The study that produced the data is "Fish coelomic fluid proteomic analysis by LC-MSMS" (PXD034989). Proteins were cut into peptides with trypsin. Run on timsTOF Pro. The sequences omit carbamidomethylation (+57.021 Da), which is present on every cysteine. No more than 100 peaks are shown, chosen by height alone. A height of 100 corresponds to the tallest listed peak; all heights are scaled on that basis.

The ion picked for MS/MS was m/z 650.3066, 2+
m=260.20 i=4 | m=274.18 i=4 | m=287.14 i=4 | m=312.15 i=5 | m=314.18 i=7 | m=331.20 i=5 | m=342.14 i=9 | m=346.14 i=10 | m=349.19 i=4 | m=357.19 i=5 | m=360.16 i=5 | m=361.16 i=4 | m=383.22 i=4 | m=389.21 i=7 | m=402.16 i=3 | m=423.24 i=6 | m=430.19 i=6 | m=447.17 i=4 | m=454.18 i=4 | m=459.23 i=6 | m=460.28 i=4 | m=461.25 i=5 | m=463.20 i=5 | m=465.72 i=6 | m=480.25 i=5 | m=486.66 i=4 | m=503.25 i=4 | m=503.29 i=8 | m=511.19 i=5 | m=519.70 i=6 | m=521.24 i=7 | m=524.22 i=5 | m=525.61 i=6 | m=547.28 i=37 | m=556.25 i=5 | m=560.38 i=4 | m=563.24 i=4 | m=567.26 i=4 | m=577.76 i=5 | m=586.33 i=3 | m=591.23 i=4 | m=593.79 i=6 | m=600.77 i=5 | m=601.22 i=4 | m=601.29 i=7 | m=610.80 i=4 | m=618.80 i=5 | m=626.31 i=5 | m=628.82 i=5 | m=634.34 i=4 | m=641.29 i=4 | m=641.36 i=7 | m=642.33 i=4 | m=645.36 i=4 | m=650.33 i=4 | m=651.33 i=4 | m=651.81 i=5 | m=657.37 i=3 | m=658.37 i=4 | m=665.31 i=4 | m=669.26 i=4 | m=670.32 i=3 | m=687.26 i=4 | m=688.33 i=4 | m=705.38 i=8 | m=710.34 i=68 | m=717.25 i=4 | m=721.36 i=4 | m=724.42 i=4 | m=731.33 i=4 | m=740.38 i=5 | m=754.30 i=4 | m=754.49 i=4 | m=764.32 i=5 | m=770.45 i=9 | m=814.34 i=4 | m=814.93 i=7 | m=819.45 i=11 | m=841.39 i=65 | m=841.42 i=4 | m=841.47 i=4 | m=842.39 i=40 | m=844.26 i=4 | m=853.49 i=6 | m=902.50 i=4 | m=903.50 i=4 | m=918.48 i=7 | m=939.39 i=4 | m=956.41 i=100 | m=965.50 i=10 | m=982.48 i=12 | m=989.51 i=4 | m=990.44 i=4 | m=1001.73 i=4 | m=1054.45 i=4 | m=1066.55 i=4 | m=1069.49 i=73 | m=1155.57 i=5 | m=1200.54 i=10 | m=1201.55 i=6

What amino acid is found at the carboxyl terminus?
Arginine [R].

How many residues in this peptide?
Length: 11 residues.

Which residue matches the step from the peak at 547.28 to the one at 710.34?
Measured gap 163.06 versus residue mass 163.06: a match to tyrosine (Y).

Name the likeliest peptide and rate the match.
VMIDMYSEGVR (0.99)

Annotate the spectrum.
ion	m/z
y2	274.18
y3-NH3	314.18
y3	331.20
internal MID	360.16
b4	459.23
internal MYSE	511.19
y5	547.28
y10++	600.77
prec-H2O++	641.29
y6	710.34
y7	841.39
y7 isotope	842.39
y8-NH3	939.39
y8	956.41
y9	1069.49
y10	1200.54
y10 isotope	1201.55

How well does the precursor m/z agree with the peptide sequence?
From the calculated m/z, 650.3072, an error of -1.0 ppm follows.

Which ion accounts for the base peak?
m/z 956.41 is due to y8, that is, the last 8 residues (DMYSEGVR), charge 1+.

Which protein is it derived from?
glutathione transferase (A0A8C7T9A4, Oncorhynchus mykiss), residues 146 to 156 (other genes whose proteins hold it: 4).